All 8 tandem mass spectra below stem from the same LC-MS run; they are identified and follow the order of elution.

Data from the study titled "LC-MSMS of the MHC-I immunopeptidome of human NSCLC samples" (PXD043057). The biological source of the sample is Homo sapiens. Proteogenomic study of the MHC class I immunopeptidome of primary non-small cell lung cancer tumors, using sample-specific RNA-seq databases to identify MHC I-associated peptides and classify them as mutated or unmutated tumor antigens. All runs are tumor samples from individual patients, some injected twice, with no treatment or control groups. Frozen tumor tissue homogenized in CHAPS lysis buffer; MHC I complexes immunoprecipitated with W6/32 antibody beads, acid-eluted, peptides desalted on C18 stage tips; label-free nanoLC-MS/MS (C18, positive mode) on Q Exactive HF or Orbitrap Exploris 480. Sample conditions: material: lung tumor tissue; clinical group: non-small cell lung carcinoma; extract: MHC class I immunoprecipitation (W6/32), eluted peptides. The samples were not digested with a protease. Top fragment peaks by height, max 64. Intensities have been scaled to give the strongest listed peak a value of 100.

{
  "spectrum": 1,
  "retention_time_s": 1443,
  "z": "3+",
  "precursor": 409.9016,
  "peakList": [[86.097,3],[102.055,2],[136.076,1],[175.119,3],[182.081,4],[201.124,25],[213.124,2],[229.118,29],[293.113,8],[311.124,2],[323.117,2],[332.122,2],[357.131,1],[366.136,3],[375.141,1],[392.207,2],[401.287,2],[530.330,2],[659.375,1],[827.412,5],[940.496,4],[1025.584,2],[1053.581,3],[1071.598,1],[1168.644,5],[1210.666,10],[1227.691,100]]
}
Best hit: RRQQEEILR, probability 90%
Backbone bonds with an ion: 6 of 8
Organism: Homo sapiens
Stretches of unproven order: R2-Q4
Assignments:
- y(1), 175.12
- y(3), 401.29
- y(4), 530.33
- y(5), 659.38
- y(8), 1071.60
- b(6), 827.41
- b(7), 940.50
- b(8), 1053.58
- a(8), 1025.58
- precursor, 1227.69
- imm L/I, 86.10
- imm E, 102.06

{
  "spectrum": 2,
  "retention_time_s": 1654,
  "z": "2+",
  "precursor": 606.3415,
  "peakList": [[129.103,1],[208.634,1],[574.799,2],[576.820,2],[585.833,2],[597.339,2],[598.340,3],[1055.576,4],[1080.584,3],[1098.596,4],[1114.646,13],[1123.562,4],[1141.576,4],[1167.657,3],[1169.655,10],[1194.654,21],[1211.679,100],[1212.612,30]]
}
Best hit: RRFTRPEHL, probability 90%
Backbone bonds with an ion: 2 of 8
Stretches of unproven order: R2-H8
Assignments:
- y(8), 1055.58
- b(8), 1080.58
- precursor-H2O(2+), 597.34
- precursor, 1211.68

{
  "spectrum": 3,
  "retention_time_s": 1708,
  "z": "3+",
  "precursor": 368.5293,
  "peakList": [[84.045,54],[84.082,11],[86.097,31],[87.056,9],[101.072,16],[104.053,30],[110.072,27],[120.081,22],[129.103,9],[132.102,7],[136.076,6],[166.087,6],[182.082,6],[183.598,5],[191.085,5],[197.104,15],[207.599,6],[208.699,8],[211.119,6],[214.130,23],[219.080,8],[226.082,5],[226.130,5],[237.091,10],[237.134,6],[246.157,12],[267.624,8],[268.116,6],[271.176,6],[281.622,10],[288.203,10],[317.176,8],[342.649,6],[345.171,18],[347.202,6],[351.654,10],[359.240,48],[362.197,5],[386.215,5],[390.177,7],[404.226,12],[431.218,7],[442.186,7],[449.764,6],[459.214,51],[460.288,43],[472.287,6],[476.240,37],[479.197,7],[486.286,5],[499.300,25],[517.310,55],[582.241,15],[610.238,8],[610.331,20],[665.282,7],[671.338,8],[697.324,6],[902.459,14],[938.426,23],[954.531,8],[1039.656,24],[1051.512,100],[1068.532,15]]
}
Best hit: GRMNQGTARL, probability 99%
Backbone bonds with an ion: 8 of 9
Organism: Homo sapiens
Stretches of unproven order: G1-R2
Assignments:
- y(1), 132.10
- y(2), 288.20
- y(3), 359.24
- y(4), 460.29
- y(5), 517.31
- b(2), 214.13
- b(3), 345.17
- b(4), 459.21
- y(2)-NH3, 271.18
- y(5)-H2O, 499.30
- b(2)-NH3, 197.10
- b(4)-NH3, 442.19
- a(3), 317.18
- a(4), 431.22
- int. GTAR, 386.22
- imm Q-NH3, 84.05
- imm L/I, 86.10
- imm N, 87.06
- imm Q, 101.07
- imm M, 104.05

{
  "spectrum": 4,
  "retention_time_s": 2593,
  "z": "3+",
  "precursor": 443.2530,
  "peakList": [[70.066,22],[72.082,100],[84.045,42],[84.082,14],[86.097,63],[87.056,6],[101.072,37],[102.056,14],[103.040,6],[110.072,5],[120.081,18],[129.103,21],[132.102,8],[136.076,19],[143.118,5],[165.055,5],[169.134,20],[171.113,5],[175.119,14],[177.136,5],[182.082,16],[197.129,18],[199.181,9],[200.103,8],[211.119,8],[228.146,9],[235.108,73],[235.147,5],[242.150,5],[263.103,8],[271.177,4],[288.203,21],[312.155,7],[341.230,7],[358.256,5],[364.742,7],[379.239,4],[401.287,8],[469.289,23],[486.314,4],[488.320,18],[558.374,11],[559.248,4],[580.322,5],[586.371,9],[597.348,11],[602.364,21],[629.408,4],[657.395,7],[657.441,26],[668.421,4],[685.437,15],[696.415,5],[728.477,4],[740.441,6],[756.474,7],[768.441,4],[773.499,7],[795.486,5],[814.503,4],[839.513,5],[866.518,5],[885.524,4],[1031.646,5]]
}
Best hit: ARLQQENSILR, probability 99%
Backbone bonds with an ion: 9 of 10
Organism: Homo sapiens
Stretches of unproven order: A1-R2
Assignments:
- y(1), 175.12
- y(2), 288.20
- y(3), 401.29
- y(4), 488.32
- y(5), 602.36
- b(2), 228.15
- b(3), 341.23
- b(4), 469.29
- b(4)(2+), 235.15
- b(5), 597.35
- y(2)-NH3, 271.18
- b(2)-NH3, 211.12
- b(5)-NH3, 580.32
- imm E-H2O, 84.05
- imm L/I, 86.10
- imm N, 87.06
- imm Q, 101.07
- imm E, 102.06

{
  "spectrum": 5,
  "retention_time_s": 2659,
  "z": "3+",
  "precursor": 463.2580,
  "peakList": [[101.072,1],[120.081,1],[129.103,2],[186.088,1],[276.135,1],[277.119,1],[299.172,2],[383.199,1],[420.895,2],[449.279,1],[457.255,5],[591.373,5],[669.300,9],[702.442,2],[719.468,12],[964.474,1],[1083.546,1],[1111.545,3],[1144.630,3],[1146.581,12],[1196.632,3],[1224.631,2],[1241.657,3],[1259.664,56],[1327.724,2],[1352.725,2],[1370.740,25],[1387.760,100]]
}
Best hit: SRFYDRRFLK, probability 90%
Backbone bonds with an ion: 3 of 9
Organism: Homo sapiens
Stretches of unproven order: S1-R2, F3-D5, R6-L9
Assignments:
- y(5), 719.47
- y(8), 1144.63
- b(5), 669.30
- b(9), 1241.66
- y(1)-H2O, 129.10
- y(5)-NH3, 702.44
- b(7)-NH3, 964.47
- b(8)-NH3, 1111.55
- b(9)-NH3, 1224.63
- precursor-H2O(3+), 457.26
- precursor, 1387.76
- imm F, 120.08

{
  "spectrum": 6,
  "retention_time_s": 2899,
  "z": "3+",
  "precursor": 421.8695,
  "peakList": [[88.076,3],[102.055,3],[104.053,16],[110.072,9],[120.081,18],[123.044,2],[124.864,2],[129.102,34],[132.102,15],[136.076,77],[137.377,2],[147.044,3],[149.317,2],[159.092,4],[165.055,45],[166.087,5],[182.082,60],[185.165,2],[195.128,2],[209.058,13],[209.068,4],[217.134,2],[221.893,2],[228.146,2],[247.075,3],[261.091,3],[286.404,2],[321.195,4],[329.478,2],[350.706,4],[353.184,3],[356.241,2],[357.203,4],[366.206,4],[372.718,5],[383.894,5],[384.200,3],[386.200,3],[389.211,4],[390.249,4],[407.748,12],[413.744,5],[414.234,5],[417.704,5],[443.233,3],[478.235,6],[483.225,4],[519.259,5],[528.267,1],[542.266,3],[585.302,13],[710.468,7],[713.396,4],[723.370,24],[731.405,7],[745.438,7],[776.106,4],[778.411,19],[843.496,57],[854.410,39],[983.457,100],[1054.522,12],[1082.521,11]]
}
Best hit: KRWHDMEVY, probability 99%
Backbone bonds with an ion: 4 of 8
Organism: Homo sapiens
Stretches of unproven order: K1-D5
Assignments:
- y(1), 182.08
- b(5), 723.37
- b(6), 854.41
- b(7), 983.46
- b(8), 1082.52
- b(5)-H2O(2+), 353.18
- b(7)-H2O(2+), 483.23
- a(8), 1054.52
- int. DM, 247.08
- int. ME, 261.09
- imm E, 102.06
- imm M, 104.05
- imm H, 110.07
- imm Y, 136.08
- imm W, 159.09

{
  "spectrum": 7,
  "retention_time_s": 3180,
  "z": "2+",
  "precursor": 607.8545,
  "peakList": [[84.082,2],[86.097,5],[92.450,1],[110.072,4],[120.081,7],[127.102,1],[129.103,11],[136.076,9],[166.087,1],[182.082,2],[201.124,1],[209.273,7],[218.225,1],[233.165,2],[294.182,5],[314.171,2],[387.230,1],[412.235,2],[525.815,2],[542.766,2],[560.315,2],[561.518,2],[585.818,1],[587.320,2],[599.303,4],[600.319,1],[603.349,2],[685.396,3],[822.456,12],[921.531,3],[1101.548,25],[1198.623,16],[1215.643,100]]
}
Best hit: SRTQIVHVKF, probability 90%
Backbone bonds with an ion: 4 of 9
Organism: Homo sapiens
Stretches of unproven order: S1-V6
Assignments:
- y(1), 166.09
- y(2), 294.18
- b(6), 685.40
- b(7), 822.46
- b(8), 921.53
- imm K-NH3, 84.08
- imm L/I, 86.10
- imm H, 110.07
- imm F, 120.08

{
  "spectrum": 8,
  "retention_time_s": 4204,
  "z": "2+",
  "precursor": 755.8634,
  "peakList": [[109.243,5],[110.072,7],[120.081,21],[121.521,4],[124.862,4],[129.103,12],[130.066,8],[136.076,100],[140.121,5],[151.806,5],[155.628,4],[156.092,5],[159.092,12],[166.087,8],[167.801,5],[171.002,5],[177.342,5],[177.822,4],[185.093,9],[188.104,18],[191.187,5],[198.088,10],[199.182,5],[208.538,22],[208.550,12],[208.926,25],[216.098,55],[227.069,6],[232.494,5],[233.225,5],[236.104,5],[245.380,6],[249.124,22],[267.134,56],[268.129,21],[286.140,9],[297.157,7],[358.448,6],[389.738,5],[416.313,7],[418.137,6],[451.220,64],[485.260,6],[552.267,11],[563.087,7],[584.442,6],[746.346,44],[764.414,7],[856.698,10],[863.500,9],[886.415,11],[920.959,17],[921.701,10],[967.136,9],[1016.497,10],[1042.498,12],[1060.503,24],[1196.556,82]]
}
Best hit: NTVGSKEGWTPSTF, probability 90%
Backbone bonds with an ion: 6 of 13
Organism: Homo sapiens
Stretches of unproven order: N1-T2, G4-W9, P11-S12
Assignments:
- y(1), 166.09
- y(2), 267.13
- y(4), 451.22
- y(5), 552.27
- y(11), 1196.56
- b(2), 216.10
- b(10), 1060.50
- y(2)-H2O, 249.12
- b(2)-H2O, 198.09
- b(3)-H2O, 297.16
- b(10)-H2O, 1042.50
- a(2), 188.10
- int. PS, 185.09
- int. TPS-H2O, 268.13
- int. TPS, 286.14
- imm F, 120.08
- imm W, 159.09